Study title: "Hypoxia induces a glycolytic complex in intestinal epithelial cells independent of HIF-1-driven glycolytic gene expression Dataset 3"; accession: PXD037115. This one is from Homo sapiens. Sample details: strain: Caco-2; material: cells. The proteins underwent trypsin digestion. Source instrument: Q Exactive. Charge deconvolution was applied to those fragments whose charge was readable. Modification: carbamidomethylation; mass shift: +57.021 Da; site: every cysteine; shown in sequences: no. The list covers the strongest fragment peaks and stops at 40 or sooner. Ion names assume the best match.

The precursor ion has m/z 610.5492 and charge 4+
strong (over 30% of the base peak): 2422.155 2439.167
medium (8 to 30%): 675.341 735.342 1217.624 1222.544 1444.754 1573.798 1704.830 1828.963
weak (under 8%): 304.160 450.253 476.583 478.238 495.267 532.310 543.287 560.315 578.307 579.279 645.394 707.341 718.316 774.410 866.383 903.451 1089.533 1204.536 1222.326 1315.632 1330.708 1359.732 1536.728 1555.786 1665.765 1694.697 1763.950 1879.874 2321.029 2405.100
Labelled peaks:
y_2 +ER: 304.160
y_4 +QK: 560.315
y_5 +D: 675.341
y_6 +V: 774.410
y_7 +E: 903.451
y_8 +W: 1089.533
y_9 +K: 1217.624
y_10 +L: 1330.708
y_11 +N: 1444.754
y_12 +E: 1573.798
y_13 +M: 1704.830
b_7: 735.342
b_8 +M: 866.383
b_11 +ENL: 1222.544
b_13 +KW: 1536.728
b_14 +E: 1665.765
b_16 +VD: 1879.874
y_4-17: 543.287
y_12-18: 1555.786
b_5-18: 478.238
b_7-17: 718.316
b_11-18: 1204.536
precursor: 2439.167
Rank 1: QPVGNQE(-h2o)MENLKWEVDQKER - medium
Neutral mass: 2438.168 Da